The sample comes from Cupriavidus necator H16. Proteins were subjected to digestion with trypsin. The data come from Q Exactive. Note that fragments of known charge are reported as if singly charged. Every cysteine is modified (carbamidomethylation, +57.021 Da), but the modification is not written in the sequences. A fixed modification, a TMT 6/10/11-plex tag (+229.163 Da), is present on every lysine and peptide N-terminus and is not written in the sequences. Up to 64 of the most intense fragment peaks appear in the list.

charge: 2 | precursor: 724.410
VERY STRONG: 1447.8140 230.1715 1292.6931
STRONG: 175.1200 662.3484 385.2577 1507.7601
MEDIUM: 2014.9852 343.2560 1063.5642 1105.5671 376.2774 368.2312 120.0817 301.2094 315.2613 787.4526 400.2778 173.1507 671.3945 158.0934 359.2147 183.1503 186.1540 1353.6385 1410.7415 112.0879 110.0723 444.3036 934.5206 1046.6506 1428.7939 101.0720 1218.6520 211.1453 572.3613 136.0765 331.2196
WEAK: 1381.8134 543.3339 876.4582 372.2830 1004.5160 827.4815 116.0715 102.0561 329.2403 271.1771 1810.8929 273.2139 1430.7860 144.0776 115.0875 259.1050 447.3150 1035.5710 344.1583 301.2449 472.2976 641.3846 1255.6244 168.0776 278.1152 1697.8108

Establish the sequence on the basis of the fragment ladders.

The precursor's neutral mass is 1446.805 Da, given m/z 724.410 and charge 2+.

y fragments, read from the C-terminus, starting with one water and one proton (19.018):
y1 175.1200: +156.1022 = R
y3 385.2577: +210.1377 = possibly L/I + P
y? 876.4582: +491.2005 = a gap that this step does not resolve
y? 1004.5160: +128.0578 = Q
y? 1105.5671: +101.0511 = T
Step from the last y ion to MH+: 342.25 = L/I with the terminal +229.16

The b series goes from the N-terminus, and its starting value is a proton (1.007):
b1 343.2560: +342.2487 = L/I with the terminal +229.16
b2 444.3036: +101.0476 = T
b3 572.3613: +128.0577 = Q
b5 787.4526: +215.0913 = possibly N + T, or Q + S
b6 934.5206: +147.0680 = F
b7 1063.5642: +129.0436 = E
MH+ - H2O - last b ion: 366.24 = a gap that this step does not resolve

What the steps support is LTQ(215.0913 Da)FE(210.1377 Da)R; they leave the rest open. Leu and Ile weigh the same, so both are written L.

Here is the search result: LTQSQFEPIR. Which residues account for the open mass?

215.0913 Da is SQ, whose residues add up to 215.091.
210.1377 Da is PI, whose residues add up to 210.137.
The peptide's calculated mass is 1446.803 Da.

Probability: 99%
Peak assignments: {"175.1200": "y1 +R", "385.2577": "y3 +PI", "876.4582": "y7", "1004.5160": "y8 +Q", "1105.5671": "y9 +T", "343.2560": "b1 +L", "444.3036": "b2 +T", "572.3613": "b3 +Q", "787.4526": "b5 +SQ", "934.5206": "b6 +F", "1063.5642": "b7 +E", "158.0934": "y1-17", "271.1771": "y2-17", "368.2312": "y3-17", "641.3846": "b4-18", "315.2613": "a1", "1035.5710": "a7", "1447.8140": "p", "344.1583": "internal QSQ", "101.0720": "imm(Q)", "102.0561": "imm(E)", "112.0879": "imm(R-17)", "120.0817": "imm(F)", "230.1715": "whole tag"}